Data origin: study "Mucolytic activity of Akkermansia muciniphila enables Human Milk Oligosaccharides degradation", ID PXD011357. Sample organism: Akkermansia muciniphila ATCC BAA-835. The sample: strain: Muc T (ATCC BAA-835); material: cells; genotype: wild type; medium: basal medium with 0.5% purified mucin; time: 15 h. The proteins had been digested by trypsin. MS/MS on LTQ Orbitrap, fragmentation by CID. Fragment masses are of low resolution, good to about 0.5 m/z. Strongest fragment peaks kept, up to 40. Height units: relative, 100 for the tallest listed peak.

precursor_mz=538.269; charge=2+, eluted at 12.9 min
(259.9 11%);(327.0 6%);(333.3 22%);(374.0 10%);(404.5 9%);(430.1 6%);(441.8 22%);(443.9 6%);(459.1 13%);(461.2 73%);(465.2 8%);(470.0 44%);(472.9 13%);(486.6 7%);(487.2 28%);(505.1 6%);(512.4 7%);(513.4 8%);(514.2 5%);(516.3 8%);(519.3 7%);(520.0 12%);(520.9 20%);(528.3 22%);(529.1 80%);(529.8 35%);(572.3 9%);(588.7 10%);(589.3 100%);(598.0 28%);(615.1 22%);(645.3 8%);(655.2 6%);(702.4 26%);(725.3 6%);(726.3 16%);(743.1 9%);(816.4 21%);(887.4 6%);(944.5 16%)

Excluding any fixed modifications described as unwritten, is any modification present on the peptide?
No, nothing to report.

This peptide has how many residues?
Its length is 11 residues.

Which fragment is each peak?
333.3,y3
461.2,y5
589.3,y6
702.4,y7
816.4,y8
887.4,y9
944.5,y10
472.9,y10++
259.9,b3
374.0,b4
487.2,b5
615.1,b6
743.1,b8
572.3,y6-NH3
655.2,b7-NH3
725.3,b8-H2O
726.3,b8-NH3
529.1,precursor-H2O++

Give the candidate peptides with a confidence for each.
MGANIQGAGTR
Confidence: 99%

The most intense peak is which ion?
What appears at m/z 589.3 is y6, namely the last 6 residues (QGAGTR), charge 1+.

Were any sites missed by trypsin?
Missed cleavages: none.

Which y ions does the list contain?
y3, y5, y6, y7, y8, y9 and y10.

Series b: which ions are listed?
b3, b4, b5, b6 and b8.